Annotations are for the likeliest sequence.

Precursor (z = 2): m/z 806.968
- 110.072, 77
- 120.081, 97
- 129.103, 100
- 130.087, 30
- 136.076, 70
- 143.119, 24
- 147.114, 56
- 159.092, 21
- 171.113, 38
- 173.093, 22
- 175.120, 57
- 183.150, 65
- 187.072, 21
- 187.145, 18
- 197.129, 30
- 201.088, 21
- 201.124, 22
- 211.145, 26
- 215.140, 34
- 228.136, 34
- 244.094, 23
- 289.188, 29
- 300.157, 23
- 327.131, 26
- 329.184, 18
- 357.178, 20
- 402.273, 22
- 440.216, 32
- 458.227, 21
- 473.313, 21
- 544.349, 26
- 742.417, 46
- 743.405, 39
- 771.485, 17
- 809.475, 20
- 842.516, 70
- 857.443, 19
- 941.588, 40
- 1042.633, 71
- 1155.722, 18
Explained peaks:
- y1-H2O, 129.103
- y11, 1042.633
- y9, 842.516
- y1, 147.114
- y10, 941.588
- b2, 171.113
- b3, 228.136
- internal TL, 215.140
- b5-H2O, 440.216
- internal TL-H2O, 197.129
- y1-NH3, 130.087
- y3, 289.188
- y6, 544.349
- a2, 143.119
- internal GGE, 244.094
- y4, 402.273
- y2-NH3, 201.124
- internal GE, 187.072
- b5, 458.227
- y5, 473.313
- b4, 357.178
- y12, 1155.722
- internal TL-CO, 187.145
- a4, 329.184
- y8, 771.485
Proposed sequence: LGGETLTVAQVAAIAAK (99%)
Modified residues: none
Chemical formula: C71H125N19O23
Theoretical neutral mass: 1611.9196 Da
Intensity explained: 57%
Cleavages seen: 13 of 16
Measured neutral mass: 1611.921 Da

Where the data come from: Proteolytic enzyme: trypsin. Fragmentation type: HCD.